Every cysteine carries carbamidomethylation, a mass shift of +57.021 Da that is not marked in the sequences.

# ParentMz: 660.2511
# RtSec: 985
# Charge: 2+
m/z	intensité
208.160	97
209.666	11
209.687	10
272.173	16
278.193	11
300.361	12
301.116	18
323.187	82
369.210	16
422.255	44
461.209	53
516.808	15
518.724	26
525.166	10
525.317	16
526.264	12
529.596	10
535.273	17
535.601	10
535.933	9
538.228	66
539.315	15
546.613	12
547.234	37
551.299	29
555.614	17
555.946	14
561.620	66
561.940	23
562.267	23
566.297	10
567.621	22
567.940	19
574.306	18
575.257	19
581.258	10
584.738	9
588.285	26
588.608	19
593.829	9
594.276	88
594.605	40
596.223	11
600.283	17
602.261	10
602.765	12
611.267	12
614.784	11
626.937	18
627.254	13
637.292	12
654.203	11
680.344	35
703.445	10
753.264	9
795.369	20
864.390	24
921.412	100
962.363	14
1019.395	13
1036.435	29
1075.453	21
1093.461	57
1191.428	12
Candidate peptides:
#1 GAGDGS(ph)DEEVDGK(+4) [very high]
Mods: phosphorylation on S6 and a SILAC label on K13 | Calculated mass: 1318.4864 Da | Precursor error: +1.0 ppm | Matched intensity: 46% | Bond coverage: 9 of 12 | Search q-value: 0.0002 | Taxon: Homo sapiens | Precursor neutral mass: 1318.488 Da
Assigned peaks: 208.16: y2 | 323.19: y3 | 422.26: y4 | 551.30: y5 | 680.34: y6 | 795.37: y7 | 962.36: y8 | 1019.40: y9 | 1191.43: y11 | 596.22: y11^2 | 301.12: b4 | 864.39: y8-98 | 921.41: y9-98 | 461.21: y9-98^2 | 1036.44: y10-98 | 518.72: y10-98^2 | 1093.46: y11-98 | 547.23: y11-98^2 | 611.27: precursor-98^2

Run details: Material from Homo sapiens was analysed. Sample conditions: strain: Jurkat (CD22BBz CAR clone) co-incubated with NALM6; material: cells; time: 15 min co-incubation; extract: phosphopeptides (TiO2 and Fe-NTA enrichment); fraction: high pH fraction 11. Protein cleavage by trypsin. Tandem mass spectra were obtained on Q Exactive HF-X by means of HCD fragmentation.